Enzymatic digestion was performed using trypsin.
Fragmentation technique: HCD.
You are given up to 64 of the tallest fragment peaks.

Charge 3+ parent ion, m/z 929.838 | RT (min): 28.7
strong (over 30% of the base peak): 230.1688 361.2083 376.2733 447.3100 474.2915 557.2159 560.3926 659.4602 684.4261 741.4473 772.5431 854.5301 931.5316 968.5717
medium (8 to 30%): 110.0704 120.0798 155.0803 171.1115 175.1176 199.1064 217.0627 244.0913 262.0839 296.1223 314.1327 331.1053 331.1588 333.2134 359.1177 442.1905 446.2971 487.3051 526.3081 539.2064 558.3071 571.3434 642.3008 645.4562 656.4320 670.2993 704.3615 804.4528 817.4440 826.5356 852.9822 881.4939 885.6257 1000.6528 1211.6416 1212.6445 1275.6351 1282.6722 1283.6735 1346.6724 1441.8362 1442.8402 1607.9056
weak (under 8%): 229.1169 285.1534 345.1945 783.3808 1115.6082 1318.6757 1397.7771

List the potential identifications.
- [TMT6plex]-MLPIGLNM[Oxidation]C[Carbamidomethyl]APTDQDLIVLAK[TMT6plex] 99%

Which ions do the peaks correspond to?
int(IG) 171.11
int(PT) 199.11
int(DL) 229.12
cleaved tag 230.17
int(DQ) 244.09
int(NM[Oxidation]) 262.08
int(GLN) 285.15
int(PTD-18) 296.12
int(PTD) 314.13
a1 333.21
int(DQD) 359.12
b1 361.21
y1 376.27
int(PTDQ) 442.19
a2 446.30
y2 447.31
b2 474.29
int(PTDQD) 557.22
y3 560.39
b3 571.34
a4 656.43
y4 659.46
int(PTDQDL) 670.30
b4 684.43
b5 741.45
y5 772.54
a6 826.54
b6 854.53
y6 885.63
b7 968.57
y7 1000.65
b8 1115.61
b9-64 1211.64
b9-64 M+1 1212.64
b9 1275.64
b10-64 1282.67
b10-64 M+1 1283.67
a10 1318.68
b10 1346.67
y11 1441.84
y11 M+1 1442.84

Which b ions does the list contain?
b1, b2, b3, b4, b5, b6, b7, b8, b9 and b10.